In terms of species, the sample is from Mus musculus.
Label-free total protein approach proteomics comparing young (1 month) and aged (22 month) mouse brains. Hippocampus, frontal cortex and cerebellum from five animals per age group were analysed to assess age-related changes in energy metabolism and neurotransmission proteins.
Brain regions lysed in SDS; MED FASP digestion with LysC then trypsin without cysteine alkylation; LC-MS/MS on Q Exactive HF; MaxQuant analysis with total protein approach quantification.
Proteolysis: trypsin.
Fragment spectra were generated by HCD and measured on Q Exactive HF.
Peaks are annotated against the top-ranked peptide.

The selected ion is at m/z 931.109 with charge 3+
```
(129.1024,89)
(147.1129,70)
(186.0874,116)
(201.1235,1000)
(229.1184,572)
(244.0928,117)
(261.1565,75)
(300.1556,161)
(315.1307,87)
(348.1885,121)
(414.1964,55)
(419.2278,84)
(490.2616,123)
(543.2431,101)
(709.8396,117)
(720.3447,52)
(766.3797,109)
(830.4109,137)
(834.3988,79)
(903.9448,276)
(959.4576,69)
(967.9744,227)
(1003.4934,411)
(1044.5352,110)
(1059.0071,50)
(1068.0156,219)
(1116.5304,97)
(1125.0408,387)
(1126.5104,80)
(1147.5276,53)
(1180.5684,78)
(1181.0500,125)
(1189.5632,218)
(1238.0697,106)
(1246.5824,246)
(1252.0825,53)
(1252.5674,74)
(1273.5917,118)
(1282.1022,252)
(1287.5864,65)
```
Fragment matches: y1-H2O+ at 129.1024, y1+ at 147.1129, internal AN at 186.0874, a2+ at 201.1235, b2+ at 229.1184, internal NE at 244.0928, y2+ at 261.1565, b3+ at 300.1556, internal ANE at 315.1307, y3+ at 348.1885, b4+ at 414.1964, y4+ at 419.2278, y5+ at 490.2616, b5+ at 543.2431, y13++ at 709.8396, y7+ at 720.3447, y14++ at 766.3797, y15++ at 830.4109, y8+ at 834.3988, y16++ at 903.9448, y17-NH3++ at 959.4576, y17++ at 967.9744, y18++ at 1003.4934, y10+ at 1044.5352, y19-H2O++ at 1059.0071, y19++ at 1068.0156, y20-NH3++ at 1116.5304, y20++ at 1125.0408, y21-NH3++ at 1181.0500, y21++ at 1189.5632, y22-NH3++ at 1238.0697, y22++ at 1246.5824, y23-NH3++ at 1273.5917, y23++ at 1282.1022
Call: DIANENEAQFQIRDCPLNTEAASNK
ID confidence: 99%
Competing matches: none found
Modifications: none
Chemical formula: C115H183N35O44S
Calculated mass: 2790.2879 Da
Cleavages seen: 19 of 24
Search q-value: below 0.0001
Protein match: AP-1 complex subunit beta-1 (Ap1b1, O35643)
Organism: Mus musculus
Measured neutral mass: 2790.305 Da
Residues whose order the peaks leave open: D1-I2, R13-C15, P16-L17, T19-E20